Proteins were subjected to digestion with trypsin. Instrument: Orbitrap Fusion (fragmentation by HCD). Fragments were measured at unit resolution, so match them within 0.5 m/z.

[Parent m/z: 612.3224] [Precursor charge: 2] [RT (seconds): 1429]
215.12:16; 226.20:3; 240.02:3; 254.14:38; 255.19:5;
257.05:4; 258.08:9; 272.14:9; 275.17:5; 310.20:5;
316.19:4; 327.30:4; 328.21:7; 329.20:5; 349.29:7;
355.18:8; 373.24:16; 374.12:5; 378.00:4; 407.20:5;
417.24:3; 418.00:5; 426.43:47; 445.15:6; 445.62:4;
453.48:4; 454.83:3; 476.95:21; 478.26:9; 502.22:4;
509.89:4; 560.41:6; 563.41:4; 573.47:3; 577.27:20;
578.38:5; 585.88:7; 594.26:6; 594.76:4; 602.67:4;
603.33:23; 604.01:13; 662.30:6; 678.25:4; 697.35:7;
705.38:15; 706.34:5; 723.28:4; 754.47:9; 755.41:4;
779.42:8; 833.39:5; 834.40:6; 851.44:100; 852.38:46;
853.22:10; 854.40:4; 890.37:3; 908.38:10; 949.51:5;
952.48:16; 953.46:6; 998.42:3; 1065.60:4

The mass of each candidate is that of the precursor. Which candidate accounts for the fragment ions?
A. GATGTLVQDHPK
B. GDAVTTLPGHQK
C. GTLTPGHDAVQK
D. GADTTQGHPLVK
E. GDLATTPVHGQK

GTLTPGHDAVQK (C).

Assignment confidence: 99%
Matched peaks: {"254.14": "b3-H2O", "258.08": "y2-NH3", "272.14": "b3", "275.17": "y2", "349.29": "y6++", "355.18": "b4-H2O", "373.24": "b4", "426.43": "y8++", "445.15": "y4", "476.95": "y9++", "560.41": "y5", "603.33": "prec-H2O++", "697.35": "y6", "754.47": "y7", "755.41": "y7 isotope", "779.42": "b8", "834.40": "y8-NH3", "851.44": "y8", "852.38": "y8 isotope", "949.51": "b10", "952.48": "y9", "953.46": "y9 isotope", "1065.60": "y10"}